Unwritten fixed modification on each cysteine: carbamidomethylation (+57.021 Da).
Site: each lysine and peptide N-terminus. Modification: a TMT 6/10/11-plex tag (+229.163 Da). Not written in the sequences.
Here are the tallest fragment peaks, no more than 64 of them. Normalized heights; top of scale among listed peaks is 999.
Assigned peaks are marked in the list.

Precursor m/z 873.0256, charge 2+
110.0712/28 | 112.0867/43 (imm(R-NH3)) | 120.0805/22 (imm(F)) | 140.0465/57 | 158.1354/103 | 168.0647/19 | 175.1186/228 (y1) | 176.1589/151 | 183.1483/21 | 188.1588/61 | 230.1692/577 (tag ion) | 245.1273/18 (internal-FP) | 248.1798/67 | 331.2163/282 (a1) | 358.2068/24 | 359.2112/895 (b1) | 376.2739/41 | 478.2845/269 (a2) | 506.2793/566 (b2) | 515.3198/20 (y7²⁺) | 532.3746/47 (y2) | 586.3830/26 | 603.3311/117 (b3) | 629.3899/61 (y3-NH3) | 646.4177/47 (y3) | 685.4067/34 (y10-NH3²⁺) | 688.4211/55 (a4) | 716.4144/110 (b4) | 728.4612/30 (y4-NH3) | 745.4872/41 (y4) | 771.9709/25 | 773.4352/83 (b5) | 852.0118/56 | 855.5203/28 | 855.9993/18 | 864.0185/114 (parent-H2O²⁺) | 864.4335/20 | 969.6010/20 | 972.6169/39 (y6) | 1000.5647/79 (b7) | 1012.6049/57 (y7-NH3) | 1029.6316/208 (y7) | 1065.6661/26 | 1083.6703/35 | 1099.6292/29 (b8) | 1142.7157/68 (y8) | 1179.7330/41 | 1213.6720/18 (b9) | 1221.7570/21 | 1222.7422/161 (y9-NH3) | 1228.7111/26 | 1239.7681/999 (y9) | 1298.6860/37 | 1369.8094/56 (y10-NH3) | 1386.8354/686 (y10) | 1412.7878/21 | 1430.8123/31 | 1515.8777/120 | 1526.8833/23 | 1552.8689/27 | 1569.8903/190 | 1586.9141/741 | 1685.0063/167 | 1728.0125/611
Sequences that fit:
  EFPIGVQVNKR, 99%
Modified residues: only the fixed ones
Molecular formula: C74[13C]8H135N19[15N]2O20
Theoretical neutral mass: 1744.0401 Da
Precursor error: -2.0 ppm
Measured neutral mass: 1744.037 Da
Stretches of unproven order: V6-Q7

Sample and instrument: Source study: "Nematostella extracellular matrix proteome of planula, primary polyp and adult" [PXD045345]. The biological material was derived from Nematostella vectensis. Recorded for this sample: material: decellularized mesoglea (extracellular matrix). The digesting enzyme was trypsin. Tandem mass spectra were obtained on Q Exactive.